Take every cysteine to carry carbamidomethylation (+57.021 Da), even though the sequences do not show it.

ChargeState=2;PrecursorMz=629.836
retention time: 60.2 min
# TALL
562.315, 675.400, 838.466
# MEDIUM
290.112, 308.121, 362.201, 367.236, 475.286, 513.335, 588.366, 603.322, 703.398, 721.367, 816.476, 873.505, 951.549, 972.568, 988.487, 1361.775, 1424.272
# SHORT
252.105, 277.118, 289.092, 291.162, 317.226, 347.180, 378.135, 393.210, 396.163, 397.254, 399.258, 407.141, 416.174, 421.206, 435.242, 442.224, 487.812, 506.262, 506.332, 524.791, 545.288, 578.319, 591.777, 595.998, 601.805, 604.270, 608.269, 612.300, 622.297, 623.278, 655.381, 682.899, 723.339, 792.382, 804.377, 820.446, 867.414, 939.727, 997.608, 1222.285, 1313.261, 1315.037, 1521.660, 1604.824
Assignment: GSYLYISLTNK
Estimated confidence: high, 99%
Could also be: none
Mods: none | Molecular formula: C58H91N13O18 | Calculated monoisotopic mass: 1257.6605 Da | Matched intensity: 42% | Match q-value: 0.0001 | Source protein: Complement C4B (Chido/Rodgers blood group) (c4b, A0A8D0CMF4) | Position in protein: 454-464 | Stretches of unproven order: G1-Y3, T9-K11
Labelled peaks: 362.201 = y(3); 475.286 = y(4); 562.315 = y(5); 675.400 = y(6); 838.466 = y(7); 951.549 = y(8); 308.121 = b(3); 421.206 = b(4); 545.288 = y(5)-NH3; 820.446 = y(7)-H2O; 290.112 = b(3)-H2O; 393.210 = a(4)
Probable co-eluting peptide: CQVGLDLLGSAK (2+, m/z 630.83): 588.366 = y(6); 703.398 = y(7); 816.476 = y(8); 873.505 = y(9); 972.568 = y(10)

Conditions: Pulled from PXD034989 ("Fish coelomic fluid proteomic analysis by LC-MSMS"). Proteolysis: trypsin. Instrument = timsTOF Pro.